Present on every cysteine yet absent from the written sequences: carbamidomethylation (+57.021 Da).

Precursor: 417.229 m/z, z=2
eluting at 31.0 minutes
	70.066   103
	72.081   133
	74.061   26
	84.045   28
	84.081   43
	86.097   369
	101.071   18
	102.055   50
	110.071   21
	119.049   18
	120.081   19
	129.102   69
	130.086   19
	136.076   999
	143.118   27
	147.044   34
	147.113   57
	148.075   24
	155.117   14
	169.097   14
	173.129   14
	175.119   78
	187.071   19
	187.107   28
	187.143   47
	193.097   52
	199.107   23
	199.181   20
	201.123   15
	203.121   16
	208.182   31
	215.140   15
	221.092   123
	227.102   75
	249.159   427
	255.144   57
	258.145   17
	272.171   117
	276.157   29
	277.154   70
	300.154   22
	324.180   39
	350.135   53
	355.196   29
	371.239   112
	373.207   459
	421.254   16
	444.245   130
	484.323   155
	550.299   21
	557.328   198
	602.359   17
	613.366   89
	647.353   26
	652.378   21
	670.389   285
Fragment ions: 175.119 = y1, 272.171 = y2, 371.239 = y3, 484.323 = y4, 613.366 = y5, 670.389 = y6, 221.092 = b2, 350.135 = b3, 255.144 = y2-NH3, 652.378 = y6-H2O, 193.097 = a2, 187.071 = internal GE, 300.154 = internal GEI, 70.066 = Imm-P, 72.081 = Imm-V, 84.045 = Imm-E-H2O, 86.097 = Imm-L/I, 102.055 = Imm-E, 136.076 = Imm-Y
ID: YGEIVPR
Confidence: secure
Modified residues: none
Chemical formula: C38H60N10O11
Intensity explained: 57%
Cleavages seen: 6 of 6
Protein match: SIS domain-containing protein (RAM_14580, A0A9R0NVG4)
Location: 234-240
Precursor neutral mass: 832.443 Da

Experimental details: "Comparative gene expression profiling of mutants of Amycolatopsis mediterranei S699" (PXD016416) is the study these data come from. Organism(s): Amycolatopsis mediterranei S699. The sample: material: cells. Digestion protease: trypsin. For these measurements the instrument was Q Exactive.